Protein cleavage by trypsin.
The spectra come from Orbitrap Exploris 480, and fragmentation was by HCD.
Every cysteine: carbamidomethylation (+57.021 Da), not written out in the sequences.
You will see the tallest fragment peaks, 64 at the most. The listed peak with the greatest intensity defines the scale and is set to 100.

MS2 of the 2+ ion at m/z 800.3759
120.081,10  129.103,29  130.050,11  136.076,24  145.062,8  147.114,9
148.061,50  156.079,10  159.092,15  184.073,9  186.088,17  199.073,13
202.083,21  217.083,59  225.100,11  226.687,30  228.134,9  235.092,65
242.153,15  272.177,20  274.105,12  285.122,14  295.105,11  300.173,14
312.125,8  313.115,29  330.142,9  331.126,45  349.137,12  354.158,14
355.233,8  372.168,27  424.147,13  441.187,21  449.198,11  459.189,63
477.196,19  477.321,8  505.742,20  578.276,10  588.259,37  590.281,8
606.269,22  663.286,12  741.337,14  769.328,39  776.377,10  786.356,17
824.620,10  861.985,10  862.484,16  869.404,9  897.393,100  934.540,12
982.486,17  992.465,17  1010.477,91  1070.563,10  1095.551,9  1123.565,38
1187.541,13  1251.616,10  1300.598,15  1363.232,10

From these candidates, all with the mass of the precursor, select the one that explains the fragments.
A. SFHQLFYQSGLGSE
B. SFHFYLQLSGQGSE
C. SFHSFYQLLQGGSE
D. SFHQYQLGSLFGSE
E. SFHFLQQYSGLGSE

Result: C, SFHSFYQLLQGGSE. The matched b and y ions number 3 for A, 5 for B, 14 for C, 4 for D and 3 for E.

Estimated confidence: 99%
Fragment annotation: imm(F) (120.08), y1-H2O (130.05), imm(Y) (136.08), int. GS (145.06), y1 (148.06), int. GGS-H2O (184.07), int. QG (186.09), int. GGS (202.08), y2-H2O (217.08), int. HS (225.10), y2 (235.09), int. QL (242.15), y3-H2O (274.11), int. QGGS (330.14), y4-H2O (331.13), y4 (349.14), b3-H2O (354.16), int. QLL (355.23), b3 (372.17), b4-H2O (441.19), b7²⁺ (449.20), y5-H2O (459.19), y5 (477.20), b8²⁺ (505.74), a5 (578.28), b5-H2O (588.26), y6 (590.28), b5 (606.27), a6 (741.34), b6 (769.33), b7 (897.39), a8 (982.49), b8-H2O (992.47), b8 (1010.48), b9 (1123.57), b10 (1251.62)